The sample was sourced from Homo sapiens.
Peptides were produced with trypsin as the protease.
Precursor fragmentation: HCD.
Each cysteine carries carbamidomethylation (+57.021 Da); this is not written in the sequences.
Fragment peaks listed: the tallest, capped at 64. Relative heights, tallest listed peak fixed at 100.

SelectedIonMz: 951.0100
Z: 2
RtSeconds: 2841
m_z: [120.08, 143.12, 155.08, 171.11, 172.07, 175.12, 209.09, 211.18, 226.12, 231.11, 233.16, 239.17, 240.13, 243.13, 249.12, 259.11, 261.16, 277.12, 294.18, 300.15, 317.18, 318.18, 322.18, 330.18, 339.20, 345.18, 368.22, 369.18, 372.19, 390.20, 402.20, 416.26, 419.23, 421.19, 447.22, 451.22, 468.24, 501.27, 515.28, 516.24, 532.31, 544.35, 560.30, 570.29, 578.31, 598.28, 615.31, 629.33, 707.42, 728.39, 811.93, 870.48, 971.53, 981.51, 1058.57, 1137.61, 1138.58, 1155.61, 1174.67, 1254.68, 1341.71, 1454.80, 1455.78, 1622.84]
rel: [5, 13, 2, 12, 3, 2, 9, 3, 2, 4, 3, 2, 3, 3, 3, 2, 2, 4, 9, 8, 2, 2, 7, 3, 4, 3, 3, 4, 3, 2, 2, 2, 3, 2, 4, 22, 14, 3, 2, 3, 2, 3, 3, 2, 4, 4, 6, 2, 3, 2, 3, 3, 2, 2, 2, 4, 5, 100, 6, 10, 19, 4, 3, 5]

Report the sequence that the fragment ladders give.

The precursor appears at m/z 951.0100 with charge 2+; its neutral mass is 1900.005 Da.

The y ions, taken from the C-terminus, build up from water plus a proton (19.018):
y1 175.12: +156.10 = R
y3 416.26: +241.14 = a gap (could be L/I + Q, in either order)
y4 544.35: +128.09 = K
y6 870.48: +326.13 = maybe Y + Y
y7 971.53: +101.05 = T
y8 1058.57: +87.04 = S
y9 1155.61: +97.04 = P
y10 1254.68: +99.07 = V
y11 1341.71: +87.03 = S
y12 1454.80: +113.09 = L/I
End of the y ladder to MH+: 446.21 = a gap, left open

The b-ion series, read from the N-terminus, with a start of 1.007 (one proton):
b2 171.11: +170.10 = a gap (could be A + V, or G + L/I, in either order)
b3 300.15: +129.04 = E
b4 447.22: +147.07 = F
b5 560.30: +113.08 = L/I

From these steps alone: {170.10}EFLSVPST{326.13}K{241.14}R. Mass does not tell L from I, so L stands for either.

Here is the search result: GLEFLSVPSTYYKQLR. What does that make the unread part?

GL weighs 170.106, for the gap of 170.10.
YY weighs 326.127, for the gap of 326.13.
QL weighs 241.143, for the gap of 241.14.
Calculated mass 1900.009 Da; observed 1900.005 Da.

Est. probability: 0.99
Fragment assignments: 175.12 (y_1) | 416.26 (y_3) | 544.35 (y_4) | 870.48 (y_6) | 971.53 (y_7) | 1058.57 (y_8) | 1155.61 (y_9) | 578.31 (y_9++) | 1254.68 (y_10) | 1341.71 (y_11) | 1454.80 (y_12) | 171.11 (b_2) | 300.15 (b_3) | 447.22 (b_4) | 560.30 (b_5) | 1137.61 (y_9-H2O) | 1138.58 (y_9-NH3) | 629.33 (b_6-H2O) | 728.39 (b_7-H2O) | 143.12 (a_2) | 419.23 (a_4) | 532.31 (a_5) | 233.16 (internal-FL-CO) | 243.13 (internal-LE) | 249.12 (internal-EF-CO) | 259.11 (internal-EF-H2O) | 261.16 (internal-FL) | 277.12 (internal-EF) | 372.19 (internal-LEF-H2O) | 390.20 (internal-LEF) | 120.08 (imm. F)